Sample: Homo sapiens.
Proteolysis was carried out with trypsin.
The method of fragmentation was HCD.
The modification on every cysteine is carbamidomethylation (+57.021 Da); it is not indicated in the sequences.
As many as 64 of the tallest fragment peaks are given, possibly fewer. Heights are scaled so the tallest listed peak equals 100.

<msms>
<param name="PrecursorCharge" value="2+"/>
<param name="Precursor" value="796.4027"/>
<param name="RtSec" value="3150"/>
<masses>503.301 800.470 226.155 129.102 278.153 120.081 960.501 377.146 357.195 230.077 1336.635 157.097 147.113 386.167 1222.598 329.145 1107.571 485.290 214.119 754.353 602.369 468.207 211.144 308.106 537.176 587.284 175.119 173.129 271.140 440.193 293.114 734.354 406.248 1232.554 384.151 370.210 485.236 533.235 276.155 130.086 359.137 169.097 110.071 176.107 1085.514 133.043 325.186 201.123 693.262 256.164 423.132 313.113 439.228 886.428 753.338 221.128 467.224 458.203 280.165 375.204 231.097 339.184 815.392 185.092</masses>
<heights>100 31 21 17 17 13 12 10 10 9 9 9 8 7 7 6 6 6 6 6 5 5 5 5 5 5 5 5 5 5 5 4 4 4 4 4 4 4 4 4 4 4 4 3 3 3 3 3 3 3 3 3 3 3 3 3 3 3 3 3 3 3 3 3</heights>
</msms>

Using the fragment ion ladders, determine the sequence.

The precursor's neutral mass is 1590.791 Da, given m/z 796.4027 and charge 2+.

Start at 19.018 (water plus a proton) and follow the y series from the C-terminus:
y1 147.113: +128.095 = K
y2 278.153: +131.040 = M
y3 406.248: +128.095 = K
y4 503.301: +97.053 = P
y5 602.369: +99.068 = V
y7 800.470: +198.101 = maybe P + T; order not shown
y8 960.501: +160.031 = C(+57.02)
y9 1107.571: +147.070 = F
y10 1222.598: +115.027 = D
y11 1336.635: +114.037 = N
From the final y ion to the whole peptide (MH+): 255.16 = maybe R + V; order not shown

b-ion ladder, read starting at the N-terminus, from a single proton (1.007):
b? 157.097: +156.090 = maybe R, or G + V; order not shown
b? 256.164: +99.067 = V
b? 370.210: +114.046 = N
b? 485.236: +115.026 = D

Partial sequence: <gap 156.090>VNDFC<gap 198.101>VPKMK.

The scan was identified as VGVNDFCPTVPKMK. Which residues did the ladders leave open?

VG accounts for the 156.090 gap (calc. 156.090).
PT accounts for the 198.101 gap (calc. 198.100).
Peptide mass: 1590.790 Da (calculated).

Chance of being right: 0.99
Interpreted peaks: y1+ (147.113), y2+ (278.153), y3+ (406.248), y4+ (503.301), y5+ (602.369), y7+ (800.470), y8+ (960.501), y9+ (1107.571), y10+ (1222.598), y11+ (1336.635), b2+ (157.097), b3+ (256.164), b4+ (370.210), b5+ (485.236), y1-NH3+ (130.086), y4-H2O+ (485.290), b5-H2O+ (467.224), b5-NH3+ (468.207), a2+ (129.102), int(TV-CO) (173.129), int(TV) (201.123), int(VN) (214.119), int(PK) (226.155), int(ND) (230.077), int(GVN) (271.140), int(FC) (308.106), int(VND) (329.145), int(PKM) (357.195), int(CPT) (359.137), int(NDF) (377.146), int(GVND) (386.167), int(DFC) (423.132), int(NDFC) (537.176), immonium F (120.081), immonium C(cam) (133.043)